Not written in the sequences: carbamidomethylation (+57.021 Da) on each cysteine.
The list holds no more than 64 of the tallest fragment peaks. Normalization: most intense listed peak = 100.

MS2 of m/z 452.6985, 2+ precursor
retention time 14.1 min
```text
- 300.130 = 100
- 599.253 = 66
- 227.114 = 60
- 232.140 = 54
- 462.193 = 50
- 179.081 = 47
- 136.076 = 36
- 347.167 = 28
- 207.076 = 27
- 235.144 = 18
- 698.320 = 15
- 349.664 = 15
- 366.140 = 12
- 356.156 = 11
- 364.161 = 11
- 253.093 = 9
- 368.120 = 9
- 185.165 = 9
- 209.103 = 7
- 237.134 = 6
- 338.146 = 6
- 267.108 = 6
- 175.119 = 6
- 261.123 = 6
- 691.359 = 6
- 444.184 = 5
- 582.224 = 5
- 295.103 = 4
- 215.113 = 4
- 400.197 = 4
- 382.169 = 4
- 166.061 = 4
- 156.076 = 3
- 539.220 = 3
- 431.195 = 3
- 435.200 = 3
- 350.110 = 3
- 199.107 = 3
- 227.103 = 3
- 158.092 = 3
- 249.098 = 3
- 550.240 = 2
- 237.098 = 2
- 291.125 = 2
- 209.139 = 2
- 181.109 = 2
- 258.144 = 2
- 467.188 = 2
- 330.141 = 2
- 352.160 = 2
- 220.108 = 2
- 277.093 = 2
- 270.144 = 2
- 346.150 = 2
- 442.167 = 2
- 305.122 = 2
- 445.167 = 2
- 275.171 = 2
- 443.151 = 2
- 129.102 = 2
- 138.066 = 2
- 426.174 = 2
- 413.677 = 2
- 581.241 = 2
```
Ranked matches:
- (carb)-YVHDDGR, firm
PTMs: carbamylation on the N-terminus
Theoretical neutral mass: 903.3835 Da
Matched intensity: 69%
From protein: Glia maturation factor gamma (GMFG, O60234)
Protein positions: 75-81
Taxon: Homo sapiens
Neutral mass: 903.382 Da
Annotation:
```text
- 300.130 = 100 [y5++]
- 599.253 = 66 [y5+]
- 227.114 = 60 [unknown]
- 232.140 = 54 [y2+]
- 462.193 = 50 [y4+]
- 179.081 = 47 [a1+]
- 136.076 = 36 [immonium Y]
- 347.167 = 28 [y3+]
- 207.076 = 27 [b1+]
- 235.144 = 18 [unknown]
- 698.320 = 15 [y6+]
- 349.664 = 15 [y6++]
- 366.140 = 12 [unknown]
- 356.156 = 11 [unknown]
- 364.161 = 11 [unknown]
- 253.093 = 9 [int. HD]
- 368.120 = 9 [int. HDD]
- 185.165 = 9 [unknown]
- 209.103 = 7 [unknown]
- 237.134 = 6 [int. VH]
- 338.146 = 6 [unknown]
- 267.108 = 6 [unknown]
- 175.119 = 6 [y1+]
- 261.123 = 6 [unknown]
- 691.359 = 6 [unknown]
- 444.184 = 5 [prec-NH3++]
- 582.224 = 5 [y5-NH3+]
- 295.103 = 4 [unknown]
- 215.113 = 4 [y2-NH3+]
- 400.197 = 4 [unknown]
- 382.169 = 4 [unknown]
- 166.061 = 4 [unknown]
- 156.076 = 3 [unknown]
- 539.220 = 3 [unknown]
- 431.195 = 3 [unknown]
- 435.200 = 3 [unknown]
- 350.110 = 3 [unknown]
- 199.107 = 3 [unknown]
- 227.103 = 3 [unknown]
- 158.092 = 3 [y1-NH3+]
- 249.098 = 3 [unknown]
- 550.240 = 2 [unknown]
- 237.098 = 2 [unknown]
- 291.125 = 2 [y5-H2O++]
- 209.139 = 2 [int. VH-CO]
- 181.109 = 2 [unknown]
- 258.144 = 2 [unknown]
- 467.188 = 2 [int. VHDD]
- 330.141 = 2 [y3-NH3+]
- 352.160 = 2 [int. VHD]
- 220.108 = 2 [unknown]
- 277.093 = 2 [unknown]
- 270.144 = 2 [unknown]
- 346.150 = 2 [unknown]
- 442.167 = 2 [unknown]
- 305.122 = 2 [unknown]
- 445.167 = 2 [y4-NH3+]
- 275.171 = 2 [unknown]
- 443.151 = 2 [unknown]
- 129.102 = 2 [unknown]
- 138.066 = 2 [unknown]
- 426.174 = 2 [unknown]
- 413.677 = 2 [unknown]
- 581.241 = 2 [y5-H2O+]
```

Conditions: Species: Homo sapiens. Experimental condition: clinical group: histologically normal; time: adult; material: monocytes; extract: basic reversed-phase peptide fractionation; method: basic reversed-phase fractionation, LTQ Orbitrap Elite; fraction: 05. The sample was digested using trypsin. Peptides were fragmented with HCD.